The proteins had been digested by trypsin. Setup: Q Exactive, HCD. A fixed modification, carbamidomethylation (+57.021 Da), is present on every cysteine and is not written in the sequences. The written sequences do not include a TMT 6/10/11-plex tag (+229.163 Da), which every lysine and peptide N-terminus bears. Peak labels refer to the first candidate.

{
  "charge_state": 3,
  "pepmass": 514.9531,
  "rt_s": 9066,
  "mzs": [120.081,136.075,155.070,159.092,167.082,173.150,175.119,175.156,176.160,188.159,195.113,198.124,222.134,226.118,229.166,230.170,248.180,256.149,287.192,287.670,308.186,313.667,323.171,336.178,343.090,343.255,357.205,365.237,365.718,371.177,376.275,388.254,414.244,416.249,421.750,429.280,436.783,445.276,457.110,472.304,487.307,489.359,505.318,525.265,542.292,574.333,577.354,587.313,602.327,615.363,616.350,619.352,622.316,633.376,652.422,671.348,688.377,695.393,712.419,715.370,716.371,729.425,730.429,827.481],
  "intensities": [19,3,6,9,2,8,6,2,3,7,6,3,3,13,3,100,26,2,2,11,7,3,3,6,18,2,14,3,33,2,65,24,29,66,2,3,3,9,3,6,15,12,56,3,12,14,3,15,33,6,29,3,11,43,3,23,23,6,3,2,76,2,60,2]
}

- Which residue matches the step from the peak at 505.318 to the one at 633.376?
  The match is glutamine (Q): gap 128.058, residue mass 128.059.

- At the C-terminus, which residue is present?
  Lysine (K).

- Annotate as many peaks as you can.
  * 159.092 = Imm-W
* 195.113 = internal-PP
* 198.124 = internal-PQ-CO
* 226.118 = internal-PQ
* 230.170 = whole tag
* 308.186 = y3-H2O^2
* 323.171 = internal-PPQ
* 357.205 = y4-NH3^2
* 365.718 = y4^2
* 376.275 = y1
* 388.254 = a1
* 414.244 = y5^2
* 416.249 = b1
* 487.307 = y2-H2O
* 505.318 = y2
* 574.333 = a2
* 602.327 = b2
* 615.363 = y3-H2O
* 616.350 = y3-NH3
* 633.376 = y3
* 688.377 = a3
* 712.419 = y4-H2O
* 716.371 = b3
* 730.429 = y4
* 827.481 = y5

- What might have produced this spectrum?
  WWNPPQEK
Confidence: 99%

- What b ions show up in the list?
  b1, b2 and b3.